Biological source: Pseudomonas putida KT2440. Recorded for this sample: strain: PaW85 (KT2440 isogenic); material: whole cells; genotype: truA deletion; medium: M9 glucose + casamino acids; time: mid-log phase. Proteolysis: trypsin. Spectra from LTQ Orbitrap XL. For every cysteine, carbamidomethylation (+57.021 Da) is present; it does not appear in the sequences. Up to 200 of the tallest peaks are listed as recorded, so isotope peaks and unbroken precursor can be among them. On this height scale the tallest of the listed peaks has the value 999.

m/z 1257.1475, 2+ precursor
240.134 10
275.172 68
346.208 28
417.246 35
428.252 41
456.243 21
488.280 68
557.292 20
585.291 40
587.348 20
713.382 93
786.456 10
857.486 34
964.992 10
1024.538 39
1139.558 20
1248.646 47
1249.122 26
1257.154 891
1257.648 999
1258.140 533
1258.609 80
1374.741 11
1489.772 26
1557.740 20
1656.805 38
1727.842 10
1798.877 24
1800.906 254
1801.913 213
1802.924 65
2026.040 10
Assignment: VGEGIEKPVDDFAAEVAAQVAAAKQ, probability 99%
Modified residues: none | Chemical formula: C110H177N29O38 | Theoretical neutral mass: 2512.2809 Da | Mass error: -0.2 ppm | Protein match: Elongation factor Ts (tsf, Q88MH9) | Protein's organism: Pseudomonas putida | Precursor neutral mass: 2512.280 Da
Matched peaks:
mz,ion
275.172,y2
346.208,y3
417.246,y4
488.280,y5
587.348,y6
786.456,y8
857.486,y9
1374.741,y14
1489.772,y15
1800.906,y18
964.992,y19^2
456.243,b5
585.291,b6
713.382,b7
1024.538,b10
1139.558,b11
1557.740,b15
1656.805,b16
1727.842,b17
1798.877,b18
2026.040,b20
428.252,a5
557.292,a6
1248.646,parent-NH3^2
1257.154,parent^2
1257.648,parent^2 iso1
1258.140,parent^2 iso2
1801.913,y18 iso1
1802.924,y18 iso2